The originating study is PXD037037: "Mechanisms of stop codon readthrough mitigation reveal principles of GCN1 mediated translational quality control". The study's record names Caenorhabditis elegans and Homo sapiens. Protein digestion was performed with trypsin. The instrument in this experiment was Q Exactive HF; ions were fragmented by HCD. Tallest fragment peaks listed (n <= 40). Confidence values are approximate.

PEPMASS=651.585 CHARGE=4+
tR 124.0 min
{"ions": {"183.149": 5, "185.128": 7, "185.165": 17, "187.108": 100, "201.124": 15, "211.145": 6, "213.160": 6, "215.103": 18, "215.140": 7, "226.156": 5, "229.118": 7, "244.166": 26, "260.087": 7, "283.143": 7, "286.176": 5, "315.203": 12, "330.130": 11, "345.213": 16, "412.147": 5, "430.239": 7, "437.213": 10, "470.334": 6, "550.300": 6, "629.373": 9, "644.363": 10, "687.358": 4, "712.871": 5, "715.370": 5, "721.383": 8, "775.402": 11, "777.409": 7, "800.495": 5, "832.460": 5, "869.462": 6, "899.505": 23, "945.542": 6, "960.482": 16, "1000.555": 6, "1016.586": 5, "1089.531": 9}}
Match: DVDLAHIHTVINK[+58.0055]EGQMTIDAPK
ID confidence: 0.35
Competing matches: n/a
What each peak is: int(LA) = 185.128, int(VI-CO) = 185.165, a2+ = 187.108, int(TV) = 201.124, int(VI) = 213.160, b2+ = 215.103, int(TI) = 215.140, y2-H2O+ = 226.156, int(DL) = 229.118, y2+ = 244.166, y3+ = 315.203, b3+ = 330.130, int(DLAH) = 437.213, y6+ = 644.363, y7+ = 775.402, y9+ = 960.482, y10+ = 1089.531